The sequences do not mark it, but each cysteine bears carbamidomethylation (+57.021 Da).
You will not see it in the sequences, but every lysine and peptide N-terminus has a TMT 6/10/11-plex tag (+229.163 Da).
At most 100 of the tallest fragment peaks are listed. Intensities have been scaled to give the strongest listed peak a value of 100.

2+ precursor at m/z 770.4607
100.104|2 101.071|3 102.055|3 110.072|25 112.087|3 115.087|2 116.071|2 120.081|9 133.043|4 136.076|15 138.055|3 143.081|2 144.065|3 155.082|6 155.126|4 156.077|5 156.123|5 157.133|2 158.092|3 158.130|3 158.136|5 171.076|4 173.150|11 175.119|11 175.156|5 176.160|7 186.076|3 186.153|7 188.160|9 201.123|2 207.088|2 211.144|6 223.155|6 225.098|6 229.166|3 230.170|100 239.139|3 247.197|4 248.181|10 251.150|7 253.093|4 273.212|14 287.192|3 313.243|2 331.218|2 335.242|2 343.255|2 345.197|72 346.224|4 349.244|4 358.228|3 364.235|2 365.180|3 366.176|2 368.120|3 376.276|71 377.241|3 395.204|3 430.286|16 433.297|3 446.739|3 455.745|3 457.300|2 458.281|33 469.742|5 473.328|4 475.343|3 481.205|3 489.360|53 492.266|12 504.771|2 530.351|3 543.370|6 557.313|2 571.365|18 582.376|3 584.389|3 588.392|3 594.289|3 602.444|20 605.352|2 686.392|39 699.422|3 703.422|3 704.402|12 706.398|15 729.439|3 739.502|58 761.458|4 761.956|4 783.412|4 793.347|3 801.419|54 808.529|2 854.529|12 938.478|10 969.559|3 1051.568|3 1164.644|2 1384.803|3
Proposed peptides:
- DLLN[+0.9840]N[+0.9840]HILK (very strong)
Formula: C64[13C]8H120N14[15N]2O20 | Matched intensity: 67% | Bonds covered: 8 of 8 | Source protein: Transforming growth factor-beta-induced protein ig-h3 (TGFBI, Q15582) | Protein positions: 305-313 | Observed mass: 1538.907 Da | Order not fixed by the main ion series: none
Peak assignments: {"y1": 376.276, "y2": 489.360, "y3": 602.444, "y4": 739.502, "y5": 854.529, "y6": 969.559, "b1": 345.197, "b2": 458.281, "b3": 571.365, "b4": 686.392, "b5": 801.419, "b6": 938.478, "b6^2+": 469.742, "b7": 1051.568, "b8": 1164.644, "b5-H2O": 783.412, "a2": 430.286, "a3": 543.370, "precursor-H2O^2+": 761.458, "int(HI-CO)": 223.155, "int(N[+0.9840]H-CO)": 225.098, "int(HI)": 251.150, "int(N[+0.9840]H)": 253.093, "int(HIL)": 364.235, "int(N[+0.9840]HI)": 366.176, "int(N[+0.9840]N[+0.9840]H)": 368.120, "int(LN[+0.9840]N[+0.9840]H)": 481.205, "imm. H": 110.072, "cleaved tag": 230.170, "precursor-H2O^2+ isotope": 761.956}

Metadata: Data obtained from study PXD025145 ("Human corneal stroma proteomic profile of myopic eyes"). Species of origin: Homo sapiens. Conditions of this sample: run type: fraction series; material: corneal stroma tissue (surgical lenticule); clinical group: myopia; tmt channels: low myopia (3 pools) and high myopia (3 pools); fraction: fraction 5. Digestion enzyme: trypsin. Instrument used: Q Exactive. Fragmentation used: HCD.